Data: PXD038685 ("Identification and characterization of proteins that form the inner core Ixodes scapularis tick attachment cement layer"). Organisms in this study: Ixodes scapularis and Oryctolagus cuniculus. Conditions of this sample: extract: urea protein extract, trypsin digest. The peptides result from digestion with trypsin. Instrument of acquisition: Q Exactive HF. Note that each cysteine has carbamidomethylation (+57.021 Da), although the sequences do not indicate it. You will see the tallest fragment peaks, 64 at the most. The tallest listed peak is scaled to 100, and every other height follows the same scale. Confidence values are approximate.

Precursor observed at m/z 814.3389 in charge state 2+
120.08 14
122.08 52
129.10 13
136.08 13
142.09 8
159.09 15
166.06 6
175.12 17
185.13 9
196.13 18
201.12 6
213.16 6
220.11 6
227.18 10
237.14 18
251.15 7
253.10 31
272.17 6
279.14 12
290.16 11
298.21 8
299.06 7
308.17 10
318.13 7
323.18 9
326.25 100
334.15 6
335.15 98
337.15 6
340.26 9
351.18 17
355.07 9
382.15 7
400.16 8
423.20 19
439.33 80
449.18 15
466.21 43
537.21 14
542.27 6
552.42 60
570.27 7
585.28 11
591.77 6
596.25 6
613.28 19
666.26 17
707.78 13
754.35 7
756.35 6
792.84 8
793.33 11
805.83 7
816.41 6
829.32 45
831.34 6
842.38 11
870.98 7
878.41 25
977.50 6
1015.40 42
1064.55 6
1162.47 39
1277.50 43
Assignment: [Carbamyl]-GLHDFWYESDCR
Confidence: fairly high
PTMs: carbamylation on the N-terminus
Matched intensity: 45%
Bonds covered: 9 of 11
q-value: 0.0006
From protein: Hemelipoglycoprotein, putative (IscW_ISCW021709, B7Q406)
Position in protein: 1023-1034
Species: Ixodes scapularis
Residues the ladder does not order: G1-L2, S9-D10
Peak identities: 175.12 is y1; 335.15 is y2; 537.21 is y4; 666.26 is y5; 829.32 is y6; 1015.40 is y7; 1162.47 is y8; 1277.50 is y9; 707.78 is y10²⁺; 351.18 is b3; 466.21 is b4; 613.28 is b5; 318.13 is y2-NH3; 323.18 is a3; 585.28 is a5; 805.83 is parent-NH3²⁺; 251.15 is LH internal; 253.10 is HD internal; 400.16 is HDF internal; 120.08 is immonium F; 136.08 is immonium Y; 159.09 is immonium W